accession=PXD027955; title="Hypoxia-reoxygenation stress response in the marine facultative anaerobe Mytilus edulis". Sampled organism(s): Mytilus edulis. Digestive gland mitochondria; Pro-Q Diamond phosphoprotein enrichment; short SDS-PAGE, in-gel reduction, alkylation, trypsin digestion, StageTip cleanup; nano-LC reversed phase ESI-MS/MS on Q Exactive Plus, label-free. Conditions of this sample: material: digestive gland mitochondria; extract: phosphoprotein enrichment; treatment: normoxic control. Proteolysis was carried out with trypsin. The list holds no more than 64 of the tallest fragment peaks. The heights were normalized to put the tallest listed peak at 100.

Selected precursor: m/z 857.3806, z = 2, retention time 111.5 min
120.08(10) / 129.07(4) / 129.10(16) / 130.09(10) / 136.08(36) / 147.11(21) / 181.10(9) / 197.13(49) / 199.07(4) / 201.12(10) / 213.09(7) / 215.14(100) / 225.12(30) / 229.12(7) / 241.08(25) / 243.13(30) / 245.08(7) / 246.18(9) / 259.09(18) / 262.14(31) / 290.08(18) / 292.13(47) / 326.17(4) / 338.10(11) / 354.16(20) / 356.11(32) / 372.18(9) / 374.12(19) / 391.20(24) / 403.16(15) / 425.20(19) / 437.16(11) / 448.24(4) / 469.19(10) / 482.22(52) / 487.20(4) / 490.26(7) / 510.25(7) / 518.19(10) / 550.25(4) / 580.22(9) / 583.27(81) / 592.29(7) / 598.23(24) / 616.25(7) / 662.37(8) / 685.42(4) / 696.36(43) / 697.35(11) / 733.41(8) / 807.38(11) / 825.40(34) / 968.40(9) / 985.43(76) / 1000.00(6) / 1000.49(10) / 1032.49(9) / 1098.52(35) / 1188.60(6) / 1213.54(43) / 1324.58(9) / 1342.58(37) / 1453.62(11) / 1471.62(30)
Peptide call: ELEEDLC[+57.0215]EITGYDK (secure)
PTMs: carbamidomethylation on C7; Theoretical neutral mass: 1712.7451 Da; Error: +0.9 ppm; Share of listed intensity explained: 77%; Backbone bonds with an ion: 12 of 13; Protein match: Glycine cleavage system P protein (MEDL_18607, A0A8S3R8L1); Residues: 580-593
Annotated peaks: 129.10 -> y1-H2O | 130.09 -> y1-NH3 | 136.08 -> imm. Y | 147.11 -> y1 | 201.12 -> DL-CO internal | 215.14 -> a2 | 225.12 -> b2-H2O | 229.12 -> DL internal | 241.08 -> EE-H2O internal | 243.13 -> b2 | 245.08 -> ED internal | 259.09 -> EE internal | 262.14 -> y2 | 290.08 -> C[+57.0215]E internal | 354.16 -> b3-H2O | 356.11 -> EED-H2O internal | 372.18 -> b3 | 374.12 -> EED internal | 403.16 -> LC[+57.0215]E internal | 425.20 -> y3 | 437.16 -> TGYD internal | 482.22 -> y4 | 487.20 -> LEED internal | 518.19 -> EDLC[+57.0215] internal | 583.27 -> y5 | 598.23 -> b5-H2O | 616.25 -> b5 | 696.36 -> y6 | 807.38 -> y7-H2O | 825.40 -> y7 | 968.40 -> y8-NH3 | 985.43 -> y8 | 1098.52 -> y9 | 1213.54 -> y10 | 1324.58 -> y11-H2O | 1342.58 -> y11 | 1453.62 -> y12-H2O | 1471.62 -> y12